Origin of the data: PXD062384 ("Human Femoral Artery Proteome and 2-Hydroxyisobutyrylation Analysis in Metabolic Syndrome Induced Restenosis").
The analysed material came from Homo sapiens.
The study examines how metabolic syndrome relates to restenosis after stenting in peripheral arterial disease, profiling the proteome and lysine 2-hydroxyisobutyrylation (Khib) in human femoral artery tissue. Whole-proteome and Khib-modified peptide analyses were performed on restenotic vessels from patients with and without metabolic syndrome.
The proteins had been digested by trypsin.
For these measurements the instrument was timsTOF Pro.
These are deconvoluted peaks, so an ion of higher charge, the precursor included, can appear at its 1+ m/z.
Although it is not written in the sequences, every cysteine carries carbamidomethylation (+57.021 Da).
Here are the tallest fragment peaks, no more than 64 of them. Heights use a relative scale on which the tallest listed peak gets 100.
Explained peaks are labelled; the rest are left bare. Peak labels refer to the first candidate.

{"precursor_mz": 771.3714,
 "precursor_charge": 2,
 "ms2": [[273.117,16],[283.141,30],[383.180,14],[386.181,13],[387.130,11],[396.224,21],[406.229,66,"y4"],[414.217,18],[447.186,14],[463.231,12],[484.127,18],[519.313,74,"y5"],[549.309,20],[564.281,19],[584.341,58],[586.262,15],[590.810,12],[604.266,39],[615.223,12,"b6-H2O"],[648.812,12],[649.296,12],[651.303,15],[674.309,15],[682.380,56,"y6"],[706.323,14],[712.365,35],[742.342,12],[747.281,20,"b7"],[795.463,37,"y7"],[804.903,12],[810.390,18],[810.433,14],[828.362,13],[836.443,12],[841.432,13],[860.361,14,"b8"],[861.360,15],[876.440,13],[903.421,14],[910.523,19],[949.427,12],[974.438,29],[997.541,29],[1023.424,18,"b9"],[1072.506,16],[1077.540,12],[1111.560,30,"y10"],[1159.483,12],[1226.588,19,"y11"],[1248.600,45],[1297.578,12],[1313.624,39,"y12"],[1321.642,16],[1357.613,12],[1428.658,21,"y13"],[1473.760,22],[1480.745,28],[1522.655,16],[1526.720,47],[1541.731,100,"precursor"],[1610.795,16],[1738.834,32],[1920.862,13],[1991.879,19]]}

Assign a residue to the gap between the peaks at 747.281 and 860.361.
Gap of 113.080 observed, consistent with residue mass 113.084 for leucine or isoleucine (L/I).

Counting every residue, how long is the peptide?
14 residues in total.

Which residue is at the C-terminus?
Lysine (K)

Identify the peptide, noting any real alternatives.
1. IN[+0.9840]SDDSNLYLTASK | 0.98

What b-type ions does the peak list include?
b7, b8 and b9.